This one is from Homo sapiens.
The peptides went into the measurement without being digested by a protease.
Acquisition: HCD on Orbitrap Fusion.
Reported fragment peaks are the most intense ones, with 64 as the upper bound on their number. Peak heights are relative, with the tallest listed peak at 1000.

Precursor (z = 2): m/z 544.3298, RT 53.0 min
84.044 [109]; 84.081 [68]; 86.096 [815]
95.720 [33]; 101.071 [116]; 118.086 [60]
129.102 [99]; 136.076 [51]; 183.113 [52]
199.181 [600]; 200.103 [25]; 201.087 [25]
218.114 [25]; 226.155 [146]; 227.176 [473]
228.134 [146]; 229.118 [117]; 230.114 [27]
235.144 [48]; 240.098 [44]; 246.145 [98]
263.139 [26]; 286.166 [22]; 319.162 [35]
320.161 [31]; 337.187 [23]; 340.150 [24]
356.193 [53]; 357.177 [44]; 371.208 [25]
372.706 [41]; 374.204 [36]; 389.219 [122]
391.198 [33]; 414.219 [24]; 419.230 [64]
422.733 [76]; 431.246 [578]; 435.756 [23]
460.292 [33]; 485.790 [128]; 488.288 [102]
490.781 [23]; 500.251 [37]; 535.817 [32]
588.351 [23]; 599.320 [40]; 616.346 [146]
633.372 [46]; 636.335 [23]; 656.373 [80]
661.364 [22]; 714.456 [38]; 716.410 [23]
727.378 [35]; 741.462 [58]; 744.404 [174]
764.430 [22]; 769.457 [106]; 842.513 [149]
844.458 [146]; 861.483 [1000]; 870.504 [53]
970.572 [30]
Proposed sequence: ILPKYVQQV
Conf.: 99%
Modifications: none
Chemical formula: C52H86N12O13
Calculated mass: 1086.6437 Da
Bond coverage: 6 of 8
Source protein: NADH dehydrogenase [ubiquinone] iron-sulfur protein 3, mitochondrial (NDUFS3, O75489)
Residues: 68-76
Taxon: Homo sapiens
Observed mass: 1086.645 Da
Residues the ladder does not order: Y5-V6
Matched peaks: 84.044 (imm(Q-NH3)), 84.081 (imm(K-NH3)), 86.096 (imm(L/I)), 101.071 (imm(Q)), 118.086 (y1), 136.076 (imm(Y)), 199.181 (a2), 226.155 (internal PK), 227.176 (b2), 228.134 (y2-H2O), 229.118 (y2-NH3), 235.144 (internal YV-CO), 246.145 (y2), 263.139 (internal YV), 356.193 (y3-H2O), 357.177 (y3-NH3), 374.204 (y3), 389.219 (internal PKY), 391.198 (internal YVQ), 422.733 (y7-NH3(2+)), 431.246 (y7(2+)), 485.790 (b8(2+)), 488.288 (internal PKYV), 535.817 (precursor-NH3(2+)), 616.346 (internal PKYVQ), 636.335 (y5), 714.456 (b6), 744.404 (internal PKYVQQ), 764.430 (y6), 842.513 (b7), 844.458 (y7-NH3), 861.483 (y7), 970.572 (b8)
Another precursor seems to contribute: RLSELGITQA, 2+, precursor 544.31. Ions: 218.114 (y2), 319.162 (y3), 656.373 (b6), 769.457 (b7), 870.504 (b8)